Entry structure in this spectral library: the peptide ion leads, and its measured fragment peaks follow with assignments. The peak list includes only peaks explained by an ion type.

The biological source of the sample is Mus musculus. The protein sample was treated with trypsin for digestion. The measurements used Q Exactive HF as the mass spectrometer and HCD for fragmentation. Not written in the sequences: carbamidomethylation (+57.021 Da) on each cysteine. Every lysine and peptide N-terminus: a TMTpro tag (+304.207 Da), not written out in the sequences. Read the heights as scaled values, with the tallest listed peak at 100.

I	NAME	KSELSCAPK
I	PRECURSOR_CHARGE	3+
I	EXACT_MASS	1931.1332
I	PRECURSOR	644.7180
         m/e       Height   assignment
     274.690            9         y2++
     305.214           36      tag ion
     451.320           51          y1+
     477.299           28         b3++
     533.842           11         b4++
     548.373          100          y2+
     577.357            9         b5++
     619.410           12          y3+
     657.372           10         b6++
     737.517            7          b1+
     779.440            6          y4+
     866.474            8          y5+
     953.590            6          b3+
END
P(correct): 99%